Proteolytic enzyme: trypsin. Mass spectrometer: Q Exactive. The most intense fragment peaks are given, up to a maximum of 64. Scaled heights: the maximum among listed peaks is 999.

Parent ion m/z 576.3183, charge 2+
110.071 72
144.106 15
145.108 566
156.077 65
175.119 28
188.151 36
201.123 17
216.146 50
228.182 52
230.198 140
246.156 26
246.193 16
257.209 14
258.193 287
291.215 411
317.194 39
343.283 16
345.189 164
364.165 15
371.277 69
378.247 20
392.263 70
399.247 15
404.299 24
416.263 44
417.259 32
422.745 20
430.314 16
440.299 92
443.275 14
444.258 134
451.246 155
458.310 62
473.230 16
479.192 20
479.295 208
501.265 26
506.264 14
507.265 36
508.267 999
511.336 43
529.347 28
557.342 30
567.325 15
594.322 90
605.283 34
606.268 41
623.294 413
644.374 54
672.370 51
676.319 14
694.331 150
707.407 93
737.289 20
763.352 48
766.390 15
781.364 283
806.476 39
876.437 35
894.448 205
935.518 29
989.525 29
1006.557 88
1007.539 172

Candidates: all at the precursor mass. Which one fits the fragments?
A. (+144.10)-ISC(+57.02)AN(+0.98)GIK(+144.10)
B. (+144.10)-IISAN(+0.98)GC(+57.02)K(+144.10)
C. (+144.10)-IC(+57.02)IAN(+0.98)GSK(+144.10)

Option: B; peptide: (+144.10)-IISAN(+0.98)GC(+57.02)K(+144.10). b and y ions with a match: 4 for A, 12 for B and 4 for C.

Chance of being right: 99%
Fragment annotation: 291.215 [y1] | 451.246 [y2] | 508.267 [y3] | 623.294 [y4] | 694.331 [y5] | 781.364 [y6] | 894.448 [y7] | 258.193 [b1] | 371.277 [b2] | 458.310 [b3] | 529.347 [b4] | 644.374 [b5] | 605.283 [y4-H2O] | 606.268 [y4-NH3] | 763.352 [y6-H2O] | 876.437 [y7-H2O] | 440.299 [b3-H2O] | 511.336 [b4-H2O] | 230.198 [a1] | 343.283 [a2] | 430.314 [a3] | 201.123 [int. IS] | 145.108 [cleaved tag]